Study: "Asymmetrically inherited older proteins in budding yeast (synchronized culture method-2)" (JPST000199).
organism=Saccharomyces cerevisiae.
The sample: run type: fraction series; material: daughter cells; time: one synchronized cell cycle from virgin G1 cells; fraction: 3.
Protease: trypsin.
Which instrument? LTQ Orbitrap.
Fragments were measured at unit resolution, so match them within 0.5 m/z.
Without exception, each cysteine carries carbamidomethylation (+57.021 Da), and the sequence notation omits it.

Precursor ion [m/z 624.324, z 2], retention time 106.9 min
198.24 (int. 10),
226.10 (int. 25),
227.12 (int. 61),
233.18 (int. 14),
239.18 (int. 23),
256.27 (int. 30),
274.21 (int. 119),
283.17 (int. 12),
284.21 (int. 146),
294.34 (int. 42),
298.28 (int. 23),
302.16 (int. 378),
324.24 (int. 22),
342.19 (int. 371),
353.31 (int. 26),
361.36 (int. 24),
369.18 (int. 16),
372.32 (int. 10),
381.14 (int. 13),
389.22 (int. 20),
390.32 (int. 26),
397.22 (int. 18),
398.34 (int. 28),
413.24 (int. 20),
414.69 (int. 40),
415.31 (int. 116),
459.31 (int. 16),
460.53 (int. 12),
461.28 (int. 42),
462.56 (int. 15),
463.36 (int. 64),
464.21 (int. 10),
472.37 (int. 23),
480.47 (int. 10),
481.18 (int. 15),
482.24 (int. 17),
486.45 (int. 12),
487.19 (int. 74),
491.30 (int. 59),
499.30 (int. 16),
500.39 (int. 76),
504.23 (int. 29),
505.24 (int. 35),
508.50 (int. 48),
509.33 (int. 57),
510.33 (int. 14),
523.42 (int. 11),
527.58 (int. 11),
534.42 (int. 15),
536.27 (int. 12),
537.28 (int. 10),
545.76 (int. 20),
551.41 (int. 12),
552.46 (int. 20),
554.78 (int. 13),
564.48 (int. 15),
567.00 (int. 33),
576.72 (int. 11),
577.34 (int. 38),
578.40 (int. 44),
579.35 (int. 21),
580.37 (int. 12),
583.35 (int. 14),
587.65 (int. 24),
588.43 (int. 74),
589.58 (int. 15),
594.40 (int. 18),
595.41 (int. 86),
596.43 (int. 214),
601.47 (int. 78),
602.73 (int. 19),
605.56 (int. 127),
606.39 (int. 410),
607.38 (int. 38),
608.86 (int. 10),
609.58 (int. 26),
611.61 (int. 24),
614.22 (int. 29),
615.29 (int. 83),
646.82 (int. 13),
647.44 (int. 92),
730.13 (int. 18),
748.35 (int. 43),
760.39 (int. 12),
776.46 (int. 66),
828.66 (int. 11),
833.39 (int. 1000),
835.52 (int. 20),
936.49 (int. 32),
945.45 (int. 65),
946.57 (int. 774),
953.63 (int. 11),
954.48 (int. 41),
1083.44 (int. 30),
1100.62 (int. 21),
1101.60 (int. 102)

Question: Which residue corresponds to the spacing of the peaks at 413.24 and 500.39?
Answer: A residue mass of 87.03, that of serine (S), matches the observed gap of 87.15.

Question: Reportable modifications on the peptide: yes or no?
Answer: Affirmative: a heavy SILAC label on K10.

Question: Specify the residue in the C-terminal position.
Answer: It is lysine (K).

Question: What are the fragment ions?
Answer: 413.24: y3 +LFK[Label:13C(6)], 500.39: y4 +S, 647.44: y5 +F, 324.24: y5^2, 776.46: y6 +E, 833.39: y7 +G, 946.57: y8 +I, 567.00: y9^2 +W, 302.16: b2 +DW, 415.31: b3 +I, 472.37: b4 +G, 748.35: b6 +EF, 284.21: b2-H2O, 274.21: a2, 615.29: parent-H2O^2

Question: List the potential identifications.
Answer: DWIGEFSLFK[Label:13C(6)]
Chance of being right: 0.99

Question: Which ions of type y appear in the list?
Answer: y3, y4, y5, y6, y7, y8 and y9.

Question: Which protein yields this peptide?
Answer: Protein CAJ1 (CAJ1, P39101), residues 99 to 108.

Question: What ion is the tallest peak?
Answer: The peak at m/z 833.39 is assigned to y7, which represents the last 7 residues (GEFSLFK), charge 1+.

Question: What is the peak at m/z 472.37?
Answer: The peak at m/z 472.37 is assigned to b4, which represents the first 4 residues (DWIG), charge 1+.